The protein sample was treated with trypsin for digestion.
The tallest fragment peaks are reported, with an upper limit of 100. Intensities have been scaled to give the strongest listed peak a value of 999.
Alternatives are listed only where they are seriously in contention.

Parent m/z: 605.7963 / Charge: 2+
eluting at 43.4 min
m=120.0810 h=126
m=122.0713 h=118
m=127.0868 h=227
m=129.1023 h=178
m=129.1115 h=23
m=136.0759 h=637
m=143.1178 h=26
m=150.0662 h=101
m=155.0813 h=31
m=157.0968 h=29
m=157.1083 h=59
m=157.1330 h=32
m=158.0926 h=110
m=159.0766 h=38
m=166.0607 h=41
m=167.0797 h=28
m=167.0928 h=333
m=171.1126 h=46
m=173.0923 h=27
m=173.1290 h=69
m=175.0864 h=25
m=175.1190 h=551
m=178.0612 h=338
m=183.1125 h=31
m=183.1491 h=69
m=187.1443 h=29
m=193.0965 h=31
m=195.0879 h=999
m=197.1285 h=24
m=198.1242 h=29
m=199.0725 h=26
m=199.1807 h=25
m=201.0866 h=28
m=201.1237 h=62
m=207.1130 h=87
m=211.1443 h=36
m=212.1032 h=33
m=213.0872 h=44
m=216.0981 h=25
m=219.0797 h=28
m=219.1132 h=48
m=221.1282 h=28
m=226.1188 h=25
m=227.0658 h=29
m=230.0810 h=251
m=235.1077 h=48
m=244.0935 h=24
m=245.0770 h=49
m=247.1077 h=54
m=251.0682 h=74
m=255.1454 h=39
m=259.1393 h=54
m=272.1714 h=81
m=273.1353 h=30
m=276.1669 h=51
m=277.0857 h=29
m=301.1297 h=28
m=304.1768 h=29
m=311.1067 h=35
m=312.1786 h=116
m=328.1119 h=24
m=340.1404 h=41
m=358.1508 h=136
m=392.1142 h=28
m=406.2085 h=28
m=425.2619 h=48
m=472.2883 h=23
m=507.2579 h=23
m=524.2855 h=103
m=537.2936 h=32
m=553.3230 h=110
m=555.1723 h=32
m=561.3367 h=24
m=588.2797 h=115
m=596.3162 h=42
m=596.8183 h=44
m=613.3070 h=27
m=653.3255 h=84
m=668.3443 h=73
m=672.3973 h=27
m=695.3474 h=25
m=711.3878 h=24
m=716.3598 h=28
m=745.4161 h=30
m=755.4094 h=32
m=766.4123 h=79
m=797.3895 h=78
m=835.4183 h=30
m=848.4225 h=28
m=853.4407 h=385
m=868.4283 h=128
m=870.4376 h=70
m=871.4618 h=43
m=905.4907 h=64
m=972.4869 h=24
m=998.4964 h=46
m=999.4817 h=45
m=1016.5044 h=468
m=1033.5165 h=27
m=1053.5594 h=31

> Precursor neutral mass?
With 1.00728 as the proton mass, (m/z − 1.00728) × 2 = 1209.578 Da.

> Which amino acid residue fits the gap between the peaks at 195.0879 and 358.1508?
Between the peaks lies a gap of 163.0629, matching tyrosine (Y), for which the residue mass is 163.0633.

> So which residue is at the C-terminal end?
R (arginine).

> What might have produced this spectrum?
GHYSLETFTR
Estimated probability: 0.99
Runners-up: none found

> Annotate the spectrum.
imm F at 120.08 | imm Y at 136.08 | y1-H2O at 157.11 | y1-NH3 at 158.09 | a2 at 167.09 | internal SL-CO at 173.13 | y1 at 175.12 | internal SL-H2O at 183.11 | b2 at 195.09 | internal SL at 201.12 | y2-NH3 at 259.14 | internal HY-CO at 273.14 | y2 at 276.17 | internal HY at 301.13 | b3-H2O at 340.14 | b3 at 358.15 | y3-NH3 at 406.21 | y4-NH3 at 507.26 | y4 at 524.29 | y5 at 653.33 | y6 at 766.41 | y7 at 853.44 | y8-H2O at 998.50 | y8-NH3 at 999.48 | y8 at 1016.50

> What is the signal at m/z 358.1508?
Peak at m/z 358.1508, assigned b3: the first 3 residues (GHY), charge 1+.

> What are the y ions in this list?
y1, y2, y4, y5, y6, y7 and y8.